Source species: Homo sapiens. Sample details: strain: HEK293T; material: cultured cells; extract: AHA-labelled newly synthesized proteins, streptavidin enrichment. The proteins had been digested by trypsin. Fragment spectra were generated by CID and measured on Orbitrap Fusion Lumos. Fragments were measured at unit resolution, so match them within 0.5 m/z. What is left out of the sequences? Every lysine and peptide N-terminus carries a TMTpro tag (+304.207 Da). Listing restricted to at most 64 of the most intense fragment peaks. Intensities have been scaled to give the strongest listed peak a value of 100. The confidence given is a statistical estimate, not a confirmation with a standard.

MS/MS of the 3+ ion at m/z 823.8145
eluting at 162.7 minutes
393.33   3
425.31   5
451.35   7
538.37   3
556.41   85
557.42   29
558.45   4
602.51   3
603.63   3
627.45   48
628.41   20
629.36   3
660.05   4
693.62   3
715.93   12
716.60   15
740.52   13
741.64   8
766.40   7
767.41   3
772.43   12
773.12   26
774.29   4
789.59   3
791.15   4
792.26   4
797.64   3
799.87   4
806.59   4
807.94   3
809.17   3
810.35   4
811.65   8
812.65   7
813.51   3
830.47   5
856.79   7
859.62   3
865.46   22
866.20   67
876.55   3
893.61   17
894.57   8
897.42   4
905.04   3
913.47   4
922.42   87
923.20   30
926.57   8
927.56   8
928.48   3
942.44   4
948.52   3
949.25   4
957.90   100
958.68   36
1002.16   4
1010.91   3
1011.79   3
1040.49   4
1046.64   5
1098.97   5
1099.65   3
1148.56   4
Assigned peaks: 556.41 y5; 627.45 y6 +A; 740.52 y7 +I; 811.65 y8 +A; 926.57 y9 +D; 693.62 b4; 893.61 b6 +SL; 715.93 b11^2; 772.43 b12^2 +I; 865.46 b14^2 +DA; 922.42 b15^2 +I; 957.90 b16^2 +A; 538.37 y5-H2O; 557.42 y5 13C; 628.41 y6 13C; 741.64 y7 13C; 894.57 b6 13C
Assignment: SISTSLPVLDLIDAIAPNAVR - 90%
Modifications: only the fixed ones; Calculated mass: 2468.4175 Da; Backbone bonds with an ion: 8 of 20; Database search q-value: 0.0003; Measured neutral mass: 2468.422 Da; Stretches of unproven order: S1-T4, S5-L6, P7-L11, P17-R21